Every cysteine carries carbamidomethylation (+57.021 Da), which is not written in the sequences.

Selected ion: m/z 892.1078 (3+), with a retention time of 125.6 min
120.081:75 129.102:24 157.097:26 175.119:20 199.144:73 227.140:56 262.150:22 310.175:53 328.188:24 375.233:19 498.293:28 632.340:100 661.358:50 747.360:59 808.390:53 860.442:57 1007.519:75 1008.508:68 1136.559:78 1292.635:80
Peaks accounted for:
175.12 → y1 +R
262.15 → y2 +S
375.23 → y3 +L
632.34 → y5 +QE
747.36 → y6 +D
860.44 → y7 +I
1007.52 → y8 +F
1136.56 → y9 +E
1292.64 → y11 +GV
227.14 → b2 +[Delta:H(2)C(2)]-SL
328.19 → b3 +T
498.29 → b5 +LG
661.36 → b6 +Y
808.39 → b7 +M[Oxidation]
310.18 → b3-H2O
199.14 → a2
129.10 → internal GV-CO
157.10 → internal GV
120.08 → immonium F
Possible identities:
1. [Delta:H(2)C(2)]-SLTLGYM[Oxidation]AEAFGVGVEFIDQELSR [high, 90%]
Mods: an acetaldehyde adduct on the N-terminus and oxidation on M7
Mass error: +0.7 ppm
Cleavages seen: 14 of 23
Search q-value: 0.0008
Protein match: 26S proteasome non-ATPase regulatory subunit 6 (PSMD6, Q15008)
Protein positions: 313-336
Organism: Homo sapiens
Precursor neutral mass: 2673.302 Da
Stretches of unproven order: S1-L2, L4-G5, A8-V13, G14-V15, Q20-E21

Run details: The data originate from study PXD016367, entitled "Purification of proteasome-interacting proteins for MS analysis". The biological material was derived from Homo sapiens. Protease: trypsin. The spectra come from Q Exactive, and fragmentation was by HCD.